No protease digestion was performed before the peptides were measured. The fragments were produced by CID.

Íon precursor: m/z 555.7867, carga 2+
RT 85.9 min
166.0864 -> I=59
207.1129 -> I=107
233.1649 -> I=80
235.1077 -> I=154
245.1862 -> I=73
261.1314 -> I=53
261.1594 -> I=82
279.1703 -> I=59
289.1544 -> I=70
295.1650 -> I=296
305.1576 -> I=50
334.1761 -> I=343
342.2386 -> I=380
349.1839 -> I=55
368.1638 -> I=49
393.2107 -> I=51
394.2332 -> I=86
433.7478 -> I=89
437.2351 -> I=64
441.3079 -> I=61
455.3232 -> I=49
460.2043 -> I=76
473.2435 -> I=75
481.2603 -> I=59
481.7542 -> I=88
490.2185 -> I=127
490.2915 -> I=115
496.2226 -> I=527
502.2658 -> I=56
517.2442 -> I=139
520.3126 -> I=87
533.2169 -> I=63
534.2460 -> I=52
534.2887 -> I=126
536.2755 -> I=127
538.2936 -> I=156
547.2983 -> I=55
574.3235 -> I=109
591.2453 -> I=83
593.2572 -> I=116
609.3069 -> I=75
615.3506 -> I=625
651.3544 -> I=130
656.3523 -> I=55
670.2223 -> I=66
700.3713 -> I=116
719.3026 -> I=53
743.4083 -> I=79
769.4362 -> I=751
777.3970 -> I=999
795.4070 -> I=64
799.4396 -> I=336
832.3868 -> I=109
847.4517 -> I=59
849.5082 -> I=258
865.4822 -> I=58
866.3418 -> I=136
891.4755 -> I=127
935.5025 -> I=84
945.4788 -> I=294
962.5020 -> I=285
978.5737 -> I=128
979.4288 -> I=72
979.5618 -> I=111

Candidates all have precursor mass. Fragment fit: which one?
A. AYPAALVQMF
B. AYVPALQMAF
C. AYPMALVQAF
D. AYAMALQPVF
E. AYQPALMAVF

B fits best. Matched b and y ions stand at 3 for A, 11 for B, 4 for C, 3 for D and 4 for E.

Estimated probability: 0.99
Fragment assignments: 166.0864 y1+ +F; 368.1638 y3+ +MA; 496.2226 y4+ +Q; 609.3069 y5+ +L; 777.3970 y7+ +PA; 235.1077 b2+ +AY; 334.1761 b3+ +V; 502.2658 b5+ +PA; 615.3506 b6+ +L; 743.4083 b7+ +Q; 945.4788 b9+ +MA; 207.1129 a2+
Probably co-isolated: SEVGSMGALLF (2+), giving 279.1703 y2+; 460.2043 b5+; 520.3126 y5+; 591.2453 b6+; 651.3544 y6+; 719.3026 b8+; 795.4070 y8+; 832.3868 b9+